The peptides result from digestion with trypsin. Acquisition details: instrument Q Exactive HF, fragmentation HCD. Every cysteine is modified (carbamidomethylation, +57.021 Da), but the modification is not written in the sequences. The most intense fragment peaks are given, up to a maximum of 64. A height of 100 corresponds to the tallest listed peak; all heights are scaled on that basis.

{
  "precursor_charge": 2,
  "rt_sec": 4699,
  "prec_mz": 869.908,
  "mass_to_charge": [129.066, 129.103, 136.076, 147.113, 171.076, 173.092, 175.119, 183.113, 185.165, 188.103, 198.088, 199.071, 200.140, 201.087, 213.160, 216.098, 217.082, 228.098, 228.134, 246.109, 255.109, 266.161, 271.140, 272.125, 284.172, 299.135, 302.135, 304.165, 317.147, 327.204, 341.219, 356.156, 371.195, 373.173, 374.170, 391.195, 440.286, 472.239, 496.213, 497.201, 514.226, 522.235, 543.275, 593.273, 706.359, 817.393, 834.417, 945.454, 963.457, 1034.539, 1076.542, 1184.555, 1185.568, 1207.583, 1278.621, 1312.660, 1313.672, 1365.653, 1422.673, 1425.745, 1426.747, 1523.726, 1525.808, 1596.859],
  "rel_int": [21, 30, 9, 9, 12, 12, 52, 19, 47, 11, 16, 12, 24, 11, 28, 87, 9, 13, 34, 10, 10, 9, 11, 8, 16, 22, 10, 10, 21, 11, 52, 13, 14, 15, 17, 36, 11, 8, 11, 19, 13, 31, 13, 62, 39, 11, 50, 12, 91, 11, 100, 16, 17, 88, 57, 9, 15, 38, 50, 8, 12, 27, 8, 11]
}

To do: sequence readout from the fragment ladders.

The neutral mass of the precursor (m/z 869.908, 2+) is 1737.801 Da.

y ladder, read from the C-terminal end, beginning with water plus a proton (19.018):
y1 175.119: +156.101 = R
y2 304.165: +129.046 = E
y3 391.195: +87.030 = S
y4 522.235: +131.040 = M
y5 593.273: +71.038 = A
y6 706.359: +113.086 = L/I
y7 834.417: +128.058 = Q
y8 963.457: +129.040 = E
y9 1076.542: +113.085 = L/I
y10 1207.583: +131.041 = M
y11 1278.621: +71.038 = A
y12 1365.653: +87.032 = S
y13 1422.673: +57.020 = G
y14 1523.726: +101.053 = T
MH+ exceeds the last y ion by 215.08, corresponding to a gap (could be N + T, or Q + S, in either order)

From a start of one proton (1.007), the b ions read from the N-terminal end:
b2 216.098: +215.091 = a gap (could be N + T, or Q + S, in either order)
b3 317.147: +101.049 = T
b4 374.170: +57.023 = G

Sequence with mass gaps: {215.091}TGSAMLEQLAMSER. I and L are not distinguished.

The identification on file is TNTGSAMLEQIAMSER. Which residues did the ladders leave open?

Gap 215.091 -> TN (215.091)
Peptide mass: 1737.803 Da (calculated).

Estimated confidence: confident, 99%
Peak labels:
- 175.119: y(1)
- 304.165: y(2)
- 391.195: y(3)
- 522.235: y(4)
- 593.273: y(5)
- 706.359: y(6)
- 834.417: y(7)
- 963.457: y(8)
- 1076.542: y(9)
- 1207.583: y(10)
- 1278.621: y(11)
- 1365.653: y(12)
- 1422.673: y(13)
- 1523.726: y(14)
- 216.098: b(2)
- 317.147: b(3)
- 374.170: b(4)
- 817.393: y(7)-NH3
- 945.454: y(8)-H2O
- 198.088: b(2)-H2O
- 199.071: b(2)-NH3
- 299.135: b(3)-H2O
- 356.156: b(4)-H2O
- 514.226: b(6)-H2O
- 188.103: a(2)
- 217.082: int. SE
- 228.098: int. TGS-H2O
- 246.109: int. TGS
- 371.195: int. LEQ
Looks chimeric with: IVQVVTAEAVAVLKGEQEKEAEHK (3+), giving y(1) 147.113, b(2) 213.160, y(2) 284.172, b(3) 341.219, b(4) 440.286, y(10) 1184.555, y(11) 1312.660, y(12) 1425.745